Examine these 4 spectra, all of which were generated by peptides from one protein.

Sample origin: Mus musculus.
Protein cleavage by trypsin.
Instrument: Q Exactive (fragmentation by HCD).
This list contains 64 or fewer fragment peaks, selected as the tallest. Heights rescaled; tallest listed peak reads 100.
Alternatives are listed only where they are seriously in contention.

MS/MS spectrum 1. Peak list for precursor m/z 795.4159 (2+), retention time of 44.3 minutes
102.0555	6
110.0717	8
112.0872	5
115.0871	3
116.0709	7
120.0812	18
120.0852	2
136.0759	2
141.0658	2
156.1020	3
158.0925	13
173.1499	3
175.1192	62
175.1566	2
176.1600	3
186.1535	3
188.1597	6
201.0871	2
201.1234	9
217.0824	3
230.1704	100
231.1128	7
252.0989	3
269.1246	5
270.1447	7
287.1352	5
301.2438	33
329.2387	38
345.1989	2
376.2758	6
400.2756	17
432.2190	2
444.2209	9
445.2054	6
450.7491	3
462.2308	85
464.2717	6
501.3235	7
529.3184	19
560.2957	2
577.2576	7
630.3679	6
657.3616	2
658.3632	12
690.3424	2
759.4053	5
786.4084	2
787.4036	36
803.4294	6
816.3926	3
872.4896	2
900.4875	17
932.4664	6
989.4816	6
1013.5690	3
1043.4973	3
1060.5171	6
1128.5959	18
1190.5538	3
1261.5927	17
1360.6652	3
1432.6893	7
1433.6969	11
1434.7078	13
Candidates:
* (tmt)-VAEQ(deam)ELLDASER, 0.99
Matched peaks: y1 (175.1192); y4 (462.2308); y5 (577.2576); y6 (690.3424); y7 (803.4294); y8 (932.4664); y10 (1190.5538); y11 (1261.5927); b1 (329.2387); b2 (400.2756); b3 (529.3184); b4 (658.3632); b5 (787.4036); b6 (900.4875); b7 (1013.5690); b8 (1128.5959); y1-NH3 (158.0925); y2-NH3 (287.1352); y4-H2O (444.2209); y4-NH3 (445.2054); y9-H2O (1043.4973); a1 (301.2438); a3 (501.3235); a4 (630.3679); a5 (759.4053); a6 (872.4896); precursor-H2O++ (786.4084); internal AE (201.0871); internal SE (217.0824); Imm-E (102.0555); Imm-R-NH3 (112.0872); intact tag (230.1704)

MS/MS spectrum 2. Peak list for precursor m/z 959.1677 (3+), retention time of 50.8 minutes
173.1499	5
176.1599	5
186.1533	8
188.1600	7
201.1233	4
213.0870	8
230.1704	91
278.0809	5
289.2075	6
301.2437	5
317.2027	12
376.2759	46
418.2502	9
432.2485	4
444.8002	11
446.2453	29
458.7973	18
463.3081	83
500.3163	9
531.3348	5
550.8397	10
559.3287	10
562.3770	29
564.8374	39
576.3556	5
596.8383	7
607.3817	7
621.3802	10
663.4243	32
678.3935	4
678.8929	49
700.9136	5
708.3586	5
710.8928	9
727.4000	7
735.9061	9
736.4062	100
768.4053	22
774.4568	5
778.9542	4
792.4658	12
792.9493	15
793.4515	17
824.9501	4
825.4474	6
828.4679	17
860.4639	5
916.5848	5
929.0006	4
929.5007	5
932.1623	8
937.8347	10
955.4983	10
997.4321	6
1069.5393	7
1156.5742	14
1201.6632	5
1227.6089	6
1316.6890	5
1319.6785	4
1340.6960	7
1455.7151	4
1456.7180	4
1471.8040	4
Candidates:
* (tmt)-SELK(tmt)M(ox)EIDDLASNM(diox)ETVSK(tmt), 0.90
Matched peaks: y1 (376.2759); y2 (463.3081); y3 (562.3770); y4 (663.4243); y5 (792.4658); y6 (955.4983); y7 (1069.5393); y8 (1156.5742); y9 (1227.6089); y10 (1340.6960); y11 (1455.7151); b1 (317.2027); b2 (446.2453); b3 (559.3287); b4 (916.5848); b4++ (458.7973); b6++ (596.8383); b8++ (710.8928); b9++ (768.4053); b10++ (824.9501); b11++ (860.4639); y5-H2O (774.4568); b9-CH4SO (1471.8040); a1 (289.2075); a2 (418.2502); a3 (531.3348); precursor-CH4SO+++ (937.8347); internal TV (201.1233); internal NM(diox) (278.0809); intact tag (230.1704); b10++ M+1 (825.4474); y11 M+1 (1456.7180)

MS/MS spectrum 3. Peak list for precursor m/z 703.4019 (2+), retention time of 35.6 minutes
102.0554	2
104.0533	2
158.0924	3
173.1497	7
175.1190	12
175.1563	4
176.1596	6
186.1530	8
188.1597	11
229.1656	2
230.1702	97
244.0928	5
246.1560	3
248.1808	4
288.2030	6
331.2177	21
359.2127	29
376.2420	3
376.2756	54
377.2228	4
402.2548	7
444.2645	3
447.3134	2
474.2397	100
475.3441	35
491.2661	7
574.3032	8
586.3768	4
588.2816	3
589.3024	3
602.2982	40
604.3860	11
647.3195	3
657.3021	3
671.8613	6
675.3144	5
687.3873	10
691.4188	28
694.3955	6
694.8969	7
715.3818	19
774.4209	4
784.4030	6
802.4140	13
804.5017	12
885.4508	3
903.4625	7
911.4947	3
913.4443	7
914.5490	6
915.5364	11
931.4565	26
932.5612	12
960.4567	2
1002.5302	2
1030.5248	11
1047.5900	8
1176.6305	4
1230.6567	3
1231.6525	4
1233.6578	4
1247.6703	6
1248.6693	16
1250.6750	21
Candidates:
* (tmt)-EDQLSEVK(tmt), 0.99
Matched peaks: y1 (376.2756); y2 (475.3441); y3 (604.3860); y4 (691.4188); y5 (804.5017); y6 (932.5612); y7 (1047.5900); b1 (359.2127); b2 (474.2397); b3 (602.2982); b4 (715.3818); b5 (802.4140); b6 (931.4565); b7 (1030.5248); y3-H2O (586.3768); y6-H2O (914.5490); y6-NH3 (915.5364); b5-H2O (784.4030); b6-H2O (913.4443); a1 (331.2177); a3 (574.3032); a4 (687.3873); a5 (774.4209); a6 (903.4625); a7 (1002.5302); precursor-H2O++ (694.3955); internal DQ (244.0928); Imm-E (102.0554); intact tag (230.1702); precursor-H2O++ M+1 (694.8969)

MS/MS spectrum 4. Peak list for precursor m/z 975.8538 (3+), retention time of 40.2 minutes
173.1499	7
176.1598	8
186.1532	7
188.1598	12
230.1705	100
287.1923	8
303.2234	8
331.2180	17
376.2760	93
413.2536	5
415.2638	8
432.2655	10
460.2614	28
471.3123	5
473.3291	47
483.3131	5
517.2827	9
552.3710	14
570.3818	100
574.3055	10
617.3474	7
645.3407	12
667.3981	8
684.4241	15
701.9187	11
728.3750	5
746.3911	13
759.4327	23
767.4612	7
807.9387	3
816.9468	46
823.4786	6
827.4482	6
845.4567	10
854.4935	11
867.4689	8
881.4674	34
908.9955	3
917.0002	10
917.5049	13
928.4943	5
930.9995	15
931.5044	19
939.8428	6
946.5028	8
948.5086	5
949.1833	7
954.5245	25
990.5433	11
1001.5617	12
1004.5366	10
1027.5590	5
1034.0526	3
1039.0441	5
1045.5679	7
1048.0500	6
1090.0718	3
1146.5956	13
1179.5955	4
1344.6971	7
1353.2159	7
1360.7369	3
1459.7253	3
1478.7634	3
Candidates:
* (tmt)-TEGGATVTVK(tmt)DDQ(deam)VFSM(ox)NPPK(tmt), 0.99
Matched peaks: y1 (376.2760); y2 (473.3291); y3 (570.3818); y4 (684.4241); b1 (331.2180); b2 (460.2614); b3 (517.2827); b4 (574.3055); b5 (645.3407); b6 (746.3911); b7 (845.4567); b8 (946.5028); b9 (1045.5679); b10++ (701.9187); b11++ (759.4327); b12++ (816.9468); b13++ (881.4674); b14++ (930.9995); b15++ (1004.5366); b16++ (1048.0500); y3-H2O (552.3710); y4-NH3 (667.3981); y5-CH4SO (767.4612); y6-CH4SO (854.4935); y7-CH4SO (1001.5617); y10-CH4SO (1344.6971); y11-CH4SO (1459.7253); b6-H2O (728.3750); b7-H2O (827.4482); b8-H2O (928.4943); b9-H2O (1027.5590); b12-H2O++ (807.9387); b16-H2O++ (1039.0441); a1 (303.2234); a2 (432.2655); a5 (617.3474); precursor-CH4SO+++ (954.5245); intact tag (230.1705); b14++ M+1 (931.5044)

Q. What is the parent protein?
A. Myosin-4 (Myh4, Q5SX39).